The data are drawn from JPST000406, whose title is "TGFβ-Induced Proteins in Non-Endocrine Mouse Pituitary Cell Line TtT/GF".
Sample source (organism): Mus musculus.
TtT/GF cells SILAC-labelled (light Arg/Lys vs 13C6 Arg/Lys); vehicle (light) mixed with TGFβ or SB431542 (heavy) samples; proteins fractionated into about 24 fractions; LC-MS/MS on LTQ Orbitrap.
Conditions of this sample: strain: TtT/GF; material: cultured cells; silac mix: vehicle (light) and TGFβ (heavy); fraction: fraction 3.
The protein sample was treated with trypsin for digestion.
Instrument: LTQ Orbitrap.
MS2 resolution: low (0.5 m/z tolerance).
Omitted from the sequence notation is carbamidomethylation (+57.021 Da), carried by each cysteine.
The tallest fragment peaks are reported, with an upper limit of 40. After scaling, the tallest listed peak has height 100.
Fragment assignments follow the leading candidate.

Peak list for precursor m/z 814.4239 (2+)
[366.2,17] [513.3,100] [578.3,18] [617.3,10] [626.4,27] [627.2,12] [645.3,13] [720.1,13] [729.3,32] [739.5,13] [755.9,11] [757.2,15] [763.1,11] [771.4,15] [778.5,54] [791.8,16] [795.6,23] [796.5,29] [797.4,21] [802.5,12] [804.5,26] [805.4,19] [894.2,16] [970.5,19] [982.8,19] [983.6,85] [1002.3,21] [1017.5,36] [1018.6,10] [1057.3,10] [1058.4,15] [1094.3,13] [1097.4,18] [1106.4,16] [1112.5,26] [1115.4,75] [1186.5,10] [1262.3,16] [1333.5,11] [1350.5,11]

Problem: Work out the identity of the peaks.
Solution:
366.2: y3
513.3: y4
617.3: a6
626.4: y5
645.3: b6
729.3: y12^2
739.5: y6
983.6: y8
1002.3: b9
1097.4: b10-H2O
1112.5: y9
1115.4: b10
1333.5: b12

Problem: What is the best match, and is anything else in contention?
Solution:
1. AVTDEEPFLIFANR[Label:13C(6)], probability 99%

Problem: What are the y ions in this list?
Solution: y3, y4, y5, y6, y8, y9 and y12.